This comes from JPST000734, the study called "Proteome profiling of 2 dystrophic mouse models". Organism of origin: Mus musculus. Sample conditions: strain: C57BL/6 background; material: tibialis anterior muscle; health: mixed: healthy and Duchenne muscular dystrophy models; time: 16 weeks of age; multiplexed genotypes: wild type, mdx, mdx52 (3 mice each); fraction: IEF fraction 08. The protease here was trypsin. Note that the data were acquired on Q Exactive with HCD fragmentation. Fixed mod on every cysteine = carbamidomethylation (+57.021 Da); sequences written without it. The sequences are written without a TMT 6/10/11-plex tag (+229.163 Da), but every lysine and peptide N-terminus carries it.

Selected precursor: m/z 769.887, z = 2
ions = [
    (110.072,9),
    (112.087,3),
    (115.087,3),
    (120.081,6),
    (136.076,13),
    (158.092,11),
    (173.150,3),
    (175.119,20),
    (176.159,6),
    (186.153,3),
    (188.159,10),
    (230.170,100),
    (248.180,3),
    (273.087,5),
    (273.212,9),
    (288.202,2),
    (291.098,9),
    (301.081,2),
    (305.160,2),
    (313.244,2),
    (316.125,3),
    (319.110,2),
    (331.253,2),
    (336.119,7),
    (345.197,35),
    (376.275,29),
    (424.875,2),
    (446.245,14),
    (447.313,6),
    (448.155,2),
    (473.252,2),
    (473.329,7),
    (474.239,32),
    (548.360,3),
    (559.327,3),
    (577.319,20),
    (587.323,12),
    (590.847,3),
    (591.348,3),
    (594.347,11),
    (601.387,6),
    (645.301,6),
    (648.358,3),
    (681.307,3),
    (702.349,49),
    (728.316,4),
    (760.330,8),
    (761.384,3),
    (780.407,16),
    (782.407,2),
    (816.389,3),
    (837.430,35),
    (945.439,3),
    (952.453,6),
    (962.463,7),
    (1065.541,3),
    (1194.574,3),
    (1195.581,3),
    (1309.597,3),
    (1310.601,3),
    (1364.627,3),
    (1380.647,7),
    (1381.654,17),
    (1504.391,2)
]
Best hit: DELDGGEW[+31.9898]K
Certainty: very likely
Competing matches: none close
Explained intensity: 61%
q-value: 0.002
Taxon: Mus musculus
Neutral mass: 1537.759 Da
Residues whose order the peaks leave open: none
Assigned peaks: [(376.275, "y1+ +K"), (594.347, "y2+ +W[+31.9898]"), (780.407, "y4+ +GE"), (837.430, "y5+ +G"), (952.453, "y6+ +D"), (1065.541, "y7+ +L"), (1194.574, "y8+ +E"), (345.197, "b1+ +D"), (474.239, "b2+ +E"), (587.323, "b3+ +L"), (702.349, "b4+ +D"), (816.389, "b6+ +GG"), (945.439, "b7+ +E"), (577.319, "y2-NH3+"), (446.245, "a2+"), (559.327, "a3+"), (230.170, "intact tag"), (1195.581, "y8+ isotope")]